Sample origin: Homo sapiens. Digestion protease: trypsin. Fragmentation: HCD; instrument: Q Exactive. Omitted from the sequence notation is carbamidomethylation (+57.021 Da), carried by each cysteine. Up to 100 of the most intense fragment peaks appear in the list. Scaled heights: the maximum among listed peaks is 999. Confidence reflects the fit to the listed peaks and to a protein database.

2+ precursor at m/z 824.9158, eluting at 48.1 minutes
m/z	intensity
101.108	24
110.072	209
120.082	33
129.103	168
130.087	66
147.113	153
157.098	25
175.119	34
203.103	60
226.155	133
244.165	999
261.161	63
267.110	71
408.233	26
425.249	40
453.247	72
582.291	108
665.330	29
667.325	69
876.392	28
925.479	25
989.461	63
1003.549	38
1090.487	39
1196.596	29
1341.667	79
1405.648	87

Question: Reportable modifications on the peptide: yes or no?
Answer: Yes, it carries oxidation on M6.

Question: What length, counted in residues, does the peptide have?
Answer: 14 residues long.

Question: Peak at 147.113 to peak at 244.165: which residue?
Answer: The residue matching the gap of 97.052 is proline (P), residue mass 97.053.

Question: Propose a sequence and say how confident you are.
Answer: TTIHEM[Oxidation]FLSTLDPK
How sure: 99%
Could also be: none found

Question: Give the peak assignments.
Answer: 244.17 (y2), 110.07 (imm(H)), 129.10 (y1-H2O), 147.11 (y1), 226.16 (y2-H2O), 582.29 (b5), 1405.65 (b12), 1341.67 (b12-CH4SO), 453.25 (b4), 267.11 (int. HE), 667.33 (y11 2+), 130.09 (y1-NH3), 261.16 (int. FL), 989.46 (b8), 203.10 (b2), 425.25 (a4), 1003.55 (y9-CH4SO), 120.08 (imm(F)), 1196.60 (y10), 665.33 (b6-CH4SO), 876.39 (b7), 925.48 (b8-CH4SO), 101.11 (imm(K))

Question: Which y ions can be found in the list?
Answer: y1, y2, y10 and y11.